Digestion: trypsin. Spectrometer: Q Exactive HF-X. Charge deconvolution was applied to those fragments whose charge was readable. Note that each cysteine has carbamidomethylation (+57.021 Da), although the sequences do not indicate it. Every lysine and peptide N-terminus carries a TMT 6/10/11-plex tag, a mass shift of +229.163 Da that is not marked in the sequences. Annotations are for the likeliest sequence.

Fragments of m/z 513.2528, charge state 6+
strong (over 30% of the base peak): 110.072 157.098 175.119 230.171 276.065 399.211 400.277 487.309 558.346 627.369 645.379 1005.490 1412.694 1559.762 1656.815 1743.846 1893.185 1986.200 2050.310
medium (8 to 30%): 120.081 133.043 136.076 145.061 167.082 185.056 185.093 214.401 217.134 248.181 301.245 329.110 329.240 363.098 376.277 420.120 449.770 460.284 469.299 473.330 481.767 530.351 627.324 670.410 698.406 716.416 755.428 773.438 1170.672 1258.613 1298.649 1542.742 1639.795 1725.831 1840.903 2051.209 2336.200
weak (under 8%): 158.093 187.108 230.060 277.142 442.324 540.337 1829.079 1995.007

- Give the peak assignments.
  175.119 = y1; 399.211 = y3; 627.324 = y5; 1005.490 = y9; 1298.649 = y11; 1412.694 = y12; 1559.762 = y13; 1656.815 = y14; 1743.846 = y15; 1840.903 = y16; 329.240 = b1; 400.277 = b2; 487.309 = b3; 558.346 = b4; 645.379 = b5; 716.416 = b6; 773.438 = b7; 158.093 = y1-NH3; 1542.742 = y13-NH3; 1639.795 = y14-NH3; 1725.831 = y15-H2O; 469.299 = b3-H2O; 540.337 = b4-H2O; 627.369 = b5-H2O; 698.406 = b6-H2O; 755.428 = b7-H2O; 301.245 = a1; 530.351 = a4; 145.061 = int. GS; 157.098 = int. PS-CO; 167.082 = int. PS-H2O; 185.093 = int. PS; 276.065 = int. CD; 363.098 = int. SCD; 420.120 = int. GSCD; 110.072 = imm(H); 120.081 = imm(F); 133.043 = imm(C(cam)); 230.171 = tag ion

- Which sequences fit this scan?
  - VASASAGSCDVPSPFNHRPGSHLDSHR (99%)